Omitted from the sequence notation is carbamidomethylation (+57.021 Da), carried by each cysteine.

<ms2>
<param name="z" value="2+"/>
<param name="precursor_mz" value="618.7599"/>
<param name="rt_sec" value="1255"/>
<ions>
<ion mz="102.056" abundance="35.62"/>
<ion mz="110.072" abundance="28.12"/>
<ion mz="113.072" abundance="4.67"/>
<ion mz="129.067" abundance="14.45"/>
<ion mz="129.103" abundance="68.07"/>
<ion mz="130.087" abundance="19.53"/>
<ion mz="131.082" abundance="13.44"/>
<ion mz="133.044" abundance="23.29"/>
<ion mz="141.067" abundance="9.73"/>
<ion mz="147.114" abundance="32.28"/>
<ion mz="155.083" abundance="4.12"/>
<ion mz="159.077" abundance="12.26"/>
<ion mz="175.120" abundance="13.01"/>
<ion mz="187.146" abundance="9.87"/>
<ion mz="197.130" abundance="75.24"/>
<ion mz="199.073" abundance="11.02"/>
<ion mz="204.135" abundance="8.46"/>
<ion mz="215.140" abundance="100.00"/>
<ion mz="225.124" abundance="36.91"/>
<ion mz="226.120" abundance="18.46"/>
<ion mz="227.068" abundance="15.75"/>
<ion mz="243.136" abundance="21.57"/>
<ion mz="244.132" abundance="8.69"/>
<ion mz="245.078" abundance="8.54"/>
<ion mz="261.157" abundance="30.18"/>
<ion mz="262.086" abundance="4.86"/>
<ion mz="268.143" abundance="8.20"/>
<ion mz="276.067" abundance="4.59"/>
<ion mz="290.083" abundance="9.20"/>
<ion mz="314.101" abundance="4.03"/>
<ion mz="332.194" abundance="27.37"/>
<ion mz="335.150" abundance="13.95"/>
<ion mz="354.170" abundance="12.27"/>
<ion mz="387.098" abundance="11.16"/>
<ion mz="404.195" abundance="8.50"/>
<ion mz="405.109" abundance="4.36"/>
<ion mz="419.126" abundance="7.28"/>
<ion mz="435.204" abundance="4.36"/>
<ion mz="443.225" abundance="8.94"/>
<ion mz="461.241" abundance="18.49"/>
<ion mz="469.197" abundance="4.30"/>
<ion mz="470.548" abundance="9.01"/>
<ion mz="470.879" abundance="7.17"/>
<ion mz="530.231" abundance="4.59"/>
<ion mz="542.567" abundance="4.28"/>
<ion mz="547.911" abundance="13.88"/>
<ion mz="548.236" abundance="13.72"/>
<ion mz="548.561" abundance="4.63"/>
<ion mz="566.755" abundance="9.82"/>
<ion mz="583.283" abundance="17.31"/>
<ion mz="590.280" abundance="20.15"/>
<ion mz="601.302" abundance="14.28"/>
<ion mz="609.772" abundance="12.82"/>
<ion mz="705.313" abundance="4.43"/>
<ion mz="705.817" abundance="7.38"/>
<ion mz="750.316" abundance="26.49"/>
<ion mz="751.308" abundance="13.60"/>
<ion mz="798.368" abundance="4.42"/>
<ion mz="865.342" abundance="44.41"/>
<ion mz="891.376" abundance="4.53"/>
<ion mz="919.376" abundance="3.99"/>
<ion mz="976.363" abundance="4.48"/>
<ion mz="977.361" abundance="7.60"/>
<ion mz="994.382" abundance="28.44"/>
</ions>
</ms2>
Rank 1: ELEDCEQ[+0.9840]ANK
Assignment confidence: very strong, 99%
Other contenders: none close
Modifications: deamidation on Q7; Formula: C48H77N13O23S; Monoisotopic mass: 1235.4976 Da; Precursor error: +6.2 ppm; Matched intensity: 61%; Backbone bonds with an ion: 8 of 9; Source protein: ERO1-like protein beta (ERO1B, Q86YB8); Taxon: Homo sapiens; Order taken from the database: E1-L2
Peak assignments: 147.114 is y1, 261.157 is y2, 332.194 is y3, 461.241 is y4, 590.280 is y5, 750.316 is y6, 865.342 is y7, 994.382 is y8, 243.136 is b2, 976.363 is b8, 129.103 is y1-H2O, 130.087 is y1-NH3, 244.132 is y2-NH3, 443.225 is y4-H2O, 977.361 is y8-NH3, 225.124 is b2-H2O, 354.170 is b3-H2O, 469.197 is b4-H2O, 102.056 is a1, 215.140 is a2, 227.068 is internal-ED-H2O, 245.078 is internal-ED, 262.086 is internal-CE-CO, 276.067 is internal-DC, 290.083 is internal-CE, 387.098 is internal-EDC-H2O, 405.109 is internal-EDC, 419.126 is internal-CEQ[+0.9840], 133.044 is C(cam) immonium

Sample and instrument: The sample was obtained from Homo sapiens. Sample conditions: method: Q Exactive, LC-MS/MS. The protein sample was treated with trypsin for digestion. Ion dissociation was performed by HCD.